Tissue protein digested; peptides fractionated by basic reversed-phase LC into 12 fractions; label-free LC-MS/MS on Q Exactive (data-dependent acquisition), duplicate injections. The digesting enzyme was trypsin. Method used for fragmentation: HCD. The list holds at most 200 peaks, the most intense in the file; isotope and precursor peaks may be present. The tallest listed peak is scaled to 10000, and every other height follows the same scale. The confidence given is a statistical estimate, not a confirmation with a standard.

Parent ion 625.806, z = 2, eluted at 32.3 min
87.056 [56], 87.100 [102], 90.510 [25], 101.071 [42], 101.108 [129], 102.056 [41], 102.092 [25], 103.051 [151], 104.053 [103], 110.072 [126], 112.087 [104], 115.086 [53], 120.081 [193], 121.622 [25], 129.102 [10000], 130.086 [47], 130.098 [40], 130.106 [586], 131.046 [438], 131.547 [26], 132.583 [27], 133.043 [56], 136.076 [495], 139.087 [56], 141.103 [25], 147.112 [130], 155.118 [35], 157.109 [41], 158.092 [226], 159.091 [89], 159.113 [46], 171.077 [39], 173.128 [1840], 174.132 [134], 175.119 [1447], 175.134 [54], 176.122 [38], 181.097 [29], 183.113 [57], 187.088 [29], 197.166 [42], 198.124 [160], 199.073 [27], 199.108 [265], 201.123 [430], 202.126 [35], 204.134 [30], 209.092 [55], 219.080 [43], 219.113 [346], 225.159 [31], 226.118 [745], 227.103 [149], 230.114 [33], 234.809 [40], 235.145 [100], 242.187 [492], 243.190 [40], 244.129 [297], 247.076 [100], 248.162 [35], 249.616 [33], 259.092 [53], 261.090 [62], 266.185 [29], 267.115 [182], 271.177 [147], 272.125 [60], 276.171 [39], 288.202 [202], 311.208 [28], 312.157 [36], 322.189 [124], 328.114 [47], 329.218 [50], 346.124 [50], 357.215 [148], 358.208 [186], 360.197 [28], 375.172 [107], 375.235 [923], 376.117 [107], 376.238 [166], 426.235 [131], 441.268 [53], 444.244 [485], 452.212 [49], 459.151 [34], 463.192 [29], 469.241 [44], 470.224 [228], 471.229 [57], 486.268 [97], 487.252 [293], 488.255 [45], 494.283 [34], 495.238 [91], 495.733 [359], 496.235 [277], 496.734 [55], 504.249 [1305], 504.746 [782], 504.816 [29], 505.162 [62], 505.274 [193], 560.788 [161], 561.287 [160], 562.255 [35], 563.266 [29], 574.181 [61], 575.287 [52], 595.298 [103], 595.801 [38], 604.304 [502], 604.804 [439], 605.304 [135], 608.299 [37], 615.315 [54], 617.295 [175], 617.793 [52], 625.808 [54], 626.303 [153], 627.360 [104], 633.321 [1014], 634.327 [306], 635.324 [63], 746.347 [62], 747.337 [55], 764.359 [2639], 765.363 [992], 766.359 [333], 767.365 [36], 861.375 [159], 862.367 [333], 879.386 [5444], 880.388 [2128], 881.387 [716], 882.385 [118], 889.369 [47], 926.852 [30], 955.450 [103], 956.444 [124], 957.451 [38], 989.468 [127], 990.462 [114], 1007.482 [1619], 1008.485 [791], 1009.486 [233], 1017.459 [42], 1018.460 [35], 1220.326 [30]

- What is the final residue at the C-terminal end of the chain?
  It is arginine (R).

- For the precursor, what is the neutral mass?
  1249.597 Da, the result of (m/z minus 1.00728) times 2.

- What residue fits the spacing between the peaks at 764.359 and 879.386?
  Delta = 115.027; match: aspartate (D) (residue mass 115.027).

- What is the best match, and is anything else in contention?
  (+43.01)-SLKDMEESIR, 0.99

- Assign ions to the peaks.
  imm(K): 101.108
imm(E): 102.056
a1: 103.051
imm(R-17): 112.087
b1: 131.046
y1-18: 157.109
y1-17: 158.092
internal-SI-28: 173.128
internal-SI-28 isotope: 174.132
y1: 175.119
y1 isotope: 176.122
internal-SI-18: 183.113
internal-SI: 201.123
internal-SI isotope: 202.126
internal-DM-28: 219.080
b2-18: 226.118
internal-LK: 242.187
internal-LK isotope: 243.190
b2: 244.129
internal-DM: 247.076
internal-EE: 259.092
internal-ME: 261.090
y2-17: 271.177
y2: 288.202
internal-EES-18: 328.114
internal-EES: 346.124
internal-LKD: 357.215
y3-17: 358.208
internal-KDM: 375.172
y3: 375.235
internal-DME: 376.117
y3 isotope: 376.238
b4-18: 469.241
b4-17: 470.224
b4-17 isotope: 471.229
y4-18: 486.268
b4: 487.252
internal-LKDM: 488.255
y8-18^2: 495.238
y8-17^2: 495.733
y8-17^2 isotope: 496.235
y8-17^2 2nd isotope: 496.734
y8^2: 504.249
y8^2 isotope: 504.746
internal-DMEE: 505.162
y9^2: 560.788
y9^2 isotope: 561.287
y5-18: 615.315
precursor-17^2: 617.295
precursor-17^2 isotope: 617.793
precursor^2: 625.808
y5: 633.321
y5 isotope: 634.327
y6-18: 746.347
b6: 747.337
y6: 764.359
y6 isotope: 765.363
y6 2nd isotope: 766.359
y6 3rd isotope: 767.365
y7-18: 861.375
y7-17: 862.367
y7: 879.386
y7 isotope: 880.388
y7 2nd isotope: 881.387
y7 3rd isotope: 882.385
y8-18: 989.468
y8-18 isotope: 990.462
y8: 1007.482
y8 isotope: 1008.485
y8 2nd isotope: 1009.486

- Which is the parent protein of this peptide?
  Glucosidase 2 subunit beta (PRKCSH, P14314), residues 383 to 392.

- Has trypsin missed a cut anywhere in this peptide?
  n = 1; after K3.

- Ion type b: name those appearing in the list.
  b1, b2, b4 and b6.

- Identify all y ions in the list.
  y1, y2, y3, y5, y6, y7, y8 and y9.